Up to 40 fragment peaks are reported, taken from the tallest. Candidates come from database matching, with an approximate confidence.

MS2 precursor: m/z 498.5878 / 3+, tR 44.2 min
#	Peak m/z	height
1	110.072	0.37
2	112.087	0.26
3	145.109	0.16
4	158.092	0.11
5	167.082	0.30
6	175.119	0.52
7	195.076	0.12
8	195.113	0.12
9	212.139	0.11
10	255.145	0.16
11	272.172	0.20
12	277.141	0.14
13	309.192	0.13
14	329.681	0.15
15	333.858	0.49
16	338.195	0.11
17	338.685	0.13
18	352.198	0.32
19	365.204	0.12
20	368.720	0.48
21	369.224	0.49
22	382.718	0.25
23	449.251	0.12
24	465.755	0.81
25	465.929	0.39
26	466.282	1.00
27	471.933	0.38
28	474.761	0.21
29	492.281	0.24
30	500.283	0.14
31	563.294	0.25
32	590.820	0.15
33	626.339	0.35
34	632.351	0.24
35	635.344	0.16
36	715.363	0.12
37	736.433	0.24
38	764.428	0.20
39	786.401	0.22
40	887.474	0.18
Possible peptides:
1. [+144.1021]-AHRPSAPS[+79.9663]PPPR | high, 99%
Modifications: an iTRAQ 4-plex tag on the N-terminus and phosphorylation on S8
Formula: C59[13C]3H101N21[15N]O19P
Theoretical neutral mass: 1492.7422 Da
Precursor error: -0.4 ppm
From protein: LysM and putative peptidoglycan-binding domain-containing protein 2 (Lysmd2, Q9D7V2)
Position in protein: 17-28
Taxon: Mus musculus
Precursor neutral mass: 1492.742 Da
Residues whose order the peaks leave open: A1-A6, P7-S8
Assigned peaks: y1 +R = 175.119; y2 +P = 272.172; y3 +P = 369.224; y4 +P = 466.282; b6 = 764.428; b6^2 = 382.718; y1-NH3 = 158.092; y2-NH3 = 255.145; y3-NH3 = 352.198; y4-NH3 = 449.251; y6-H3PO4 = 632.351; y9-H3PO4 = 887.474; y11-H3PO4^2 = 590.820; b3-NH3 = 492.281; b5-H2O^2 = 338.195; b5-NH3^2 = 338.685; b8-H3PO4^2 = 465.755; a6 = 736.433; precursor-H3PO4^3 = 465.929; int. PP = 195.113; imm(H) = 110.072; imm(R-NH3) = 112.087; intact tag = 145.109

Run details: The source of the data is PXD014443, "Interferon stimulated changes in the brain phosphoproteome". The sample analysed here came from Mus musculus. Sample conditions: material: primary astrocytes; extract: singly phosphorylated peptides; fraction: 2. Proteolytic enzyme: trypsin. Acquired on Q Exactive.